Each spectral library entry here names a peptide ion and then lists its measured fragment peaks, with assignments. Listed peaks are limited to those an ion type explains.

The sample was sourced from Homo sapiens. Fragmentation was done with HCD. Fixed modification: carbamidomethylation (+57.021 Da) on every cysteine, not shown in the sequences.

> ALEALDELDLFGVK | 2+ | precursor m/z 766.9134
{1348.688, 0.20} <y12>
{1219.659, 0.37} <y11>
{1148.619, 0.40} <y10>
{1035.535, 0.75} <y9>
{920.508, 0.20} <y8>
{791.463, 0.20} <y7>
{678.382, 0.23} <y6>
{563.355, 0.20} <y5>
{450.271, 0.17} <y4>
{429.201, 0.04} <int EALD>
{385.208, 0.24} <b4>
{357.215, 0.04} <a4>
{314.170, 0.53} <b3>
{304.165, 0.04} <int FGV>
{303.202, 0.21} <y3>
{296.159, 0.05} <b3-H2O>
{245.076, 0.06} <int DE>
{243.132, 0.06} <int LE>
{201.087, 0.21} <int EA>
{185.128, 1.00} <b2>
{173.092, 0.05} <int EA-CO>
{157.134, 0.99} <a2>
{147.113, 0.15} <y1>
{130.087, 0.06} <y1-NH3>
{129.102, 0.13} <y1-H2O>
{120.081, 0.23} <imm F>
Estimated probability: 0.99